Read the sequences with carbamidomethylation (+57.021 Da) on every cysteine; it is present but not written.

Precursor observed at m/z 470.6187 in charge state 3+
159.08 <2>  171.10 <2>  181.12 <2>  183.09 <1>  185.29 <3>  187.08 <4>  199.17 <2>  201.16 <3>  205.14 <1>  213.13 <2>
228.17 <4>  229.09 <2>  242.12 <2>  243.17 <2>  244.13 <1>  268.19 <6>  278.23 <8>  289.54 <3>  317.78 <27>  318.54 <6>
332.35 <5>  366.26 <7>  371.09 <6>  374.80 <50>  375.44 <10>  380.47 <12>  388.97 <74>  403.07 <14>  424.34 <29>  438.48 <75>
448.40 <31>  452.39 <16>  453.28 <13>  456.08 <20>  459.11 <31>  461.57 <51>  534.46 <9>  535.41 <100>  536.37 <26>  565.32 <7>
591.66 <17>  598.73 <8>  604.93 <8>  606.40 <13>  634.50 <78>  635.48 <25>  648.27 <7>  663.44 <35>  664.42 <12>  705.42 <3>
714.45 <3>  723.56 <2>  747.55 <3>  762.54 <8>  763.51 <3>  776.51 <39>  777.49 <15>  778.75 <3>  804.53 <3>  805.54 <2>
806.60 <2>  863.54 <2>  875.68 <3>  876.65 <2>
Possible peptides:
#1 LNHVAAGLVSPSLK[+4.0251] (0.99)
Molecular formula: C63H104[2H]4N18O18
Calculated mass: 1408.8340 Da
Explained intensity: 57%
Bond coverage: 5 of 13
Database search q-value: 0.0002
Measured neutral mass: 1408.834 Da
Order not fixed by the main ion series: L1-N2, H3-A6, V9-S10, P11-K14
Ions assigned: 535.41 y5 or b5, 634.50 y6, 438.48 y9 2+ or b9 2+, 388.97 b8 2+, 776.51 b8, 663.44 b7, 448.40 y4, 317.78 y6 2+, 635.48 y6 M+1, 777.49 b8 M+1, 403.07 y8 2+, 606.40 b6, 664.42 b7 M+1, 332.35 b7 2+, 228.17 b2, 804.53 y8, 747.55 y7

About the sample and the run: Taxon: Homo sapiens. Experimental condition: strain: Flp-In T-REx 293; material: cells; time: 3 h induction. Digestion enzyme: trypsin. What were the spectra measured on? LTQ Orbitrap Elite. Low-resolution MS/MS; allow 0.5 m/z on fragment masses.